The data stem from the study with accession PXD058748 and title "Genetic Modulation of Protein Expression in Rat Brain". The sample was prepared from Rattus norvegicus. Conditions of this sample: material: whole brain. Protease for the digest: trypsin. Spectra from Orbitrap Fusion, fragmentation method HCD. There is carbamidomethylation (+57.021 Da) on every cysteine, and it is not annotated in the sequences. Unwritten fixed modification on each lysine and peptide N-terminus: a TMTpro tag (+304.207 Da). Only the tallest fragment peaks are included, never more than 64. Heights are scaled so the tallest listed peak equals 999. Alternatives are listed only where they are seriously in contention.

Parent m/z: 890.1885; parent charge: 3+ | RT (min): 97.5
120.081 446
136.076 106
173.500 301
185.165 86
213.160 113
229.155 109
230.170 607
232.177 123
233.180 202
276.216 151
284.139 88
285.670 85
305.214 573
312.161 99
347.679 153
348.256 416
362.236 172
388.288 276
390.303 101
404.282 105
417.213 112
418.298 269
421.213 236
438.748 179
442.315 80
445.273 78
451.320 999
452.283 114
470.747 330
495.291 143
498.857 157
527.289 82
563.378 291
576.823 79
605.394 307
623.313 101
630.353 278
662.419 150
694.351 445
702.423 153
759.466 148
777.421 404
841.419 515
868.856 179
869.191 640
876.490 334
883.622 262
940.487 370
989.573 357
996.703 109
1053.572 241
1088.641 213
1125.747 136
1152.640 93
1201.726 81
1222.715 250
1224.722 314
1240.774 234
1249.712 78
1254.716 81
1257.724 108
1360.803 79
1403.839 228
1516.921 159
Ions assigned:
| m/z | ion |
|---|---|
| 451.32 | y1 |
| 883.62 | y2 |
| 442.32 | y2^2+ |
| 996.70 | y3 |
| 498.86 | y3^2+ |
| 1125.75 | y4 |
| 563.38 | y4^2+ |
| 1240.77 | y5 |
| 1403.84 | y6 |
| 702.42 | y6^2+ |
| 1516.92 | y7 |
| 362.24 | b1 |
| 623.31 | b4 |
| 694.35 | b5 |
| 841.42 | b6 |
| 940.49 | b7 |
| 1053.57 | b8 |
| 1152.64 | b9 |
| 445.27 | b2-64 |
| 630.35 | b5-64 |
| 777.42 | b6-64 |
| 876.49 | b7-64 |
| 989.57 | b8-64 |
| 1088.64 | b9-64 |
| 1201.73 | b10-64 |
| 868.86 | precursor-64^3+ |
| 120.08 | imm. F |
| 136.08 | imm. Y |
| 305.21 | intact tag |
Potential peptides:
- GM[Oxidation]GGAFVLVLYDEIKK [confident, 99%]
Theoretical neutral mass: 2667.5491 Da | Precursor neutral mass: 2667.544 Da